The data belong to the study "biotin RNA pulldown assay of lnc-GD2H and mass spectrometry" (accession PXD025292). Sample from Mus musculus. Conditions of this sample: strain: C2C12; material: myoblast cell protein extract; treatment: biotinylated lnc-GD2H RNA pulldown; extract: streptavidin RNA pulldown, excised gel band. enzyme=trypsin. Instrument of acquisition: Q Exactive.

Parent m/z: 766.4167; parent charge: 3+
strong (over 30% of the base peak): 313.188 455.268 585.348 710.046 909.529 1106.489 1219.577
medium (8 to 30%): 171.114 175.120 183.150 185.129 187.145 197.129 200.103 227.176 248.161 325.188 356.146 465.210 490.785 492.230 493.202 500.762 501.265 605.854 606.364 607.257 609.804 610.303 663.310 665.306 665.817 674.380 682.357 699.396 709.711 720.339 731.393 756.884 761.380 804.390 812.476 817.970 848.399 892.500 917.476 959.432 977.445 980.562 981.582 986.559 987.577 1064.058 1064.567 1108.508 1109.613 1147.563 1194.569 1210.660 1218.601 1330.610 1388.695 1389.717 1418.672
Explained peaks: 175.120 y1; 585.348 y5; 699.396 y6; 812.476 y7; 909.529 y8; 455.268 y8(2+); 980.562 y9; 490.785 y9(2+); 1109.613 y10; 1210.660 y11; 817.970 y15(2+); 1064.058 y19(2+); 709.711 y19(3+); 171.114 b2; 663.310 b6; 1388.695 b13; 682.357 y6-NH3; 892.500 y8-NH3; 325.188 internal PLN; 356.146 internal PEE; 465.210 internal EHPT; 493.202 internal PEEH; 710.046 y19(3+) M+1; 1064.567 y19(2+) M+1
Peptide matches: {"VAPEEHPTLLTEAPLNPKANR": "99%"}
PTMs: none
Theoretical neutral mass: 2296.2175 Da
Mass error: +4.7 ppm
Share of listed intensity explained: 47%
Measured neutral mass: 2296.228 Da
Order not shown by the fragments: V1-A2, P3-H6, P7-L10, P17-N20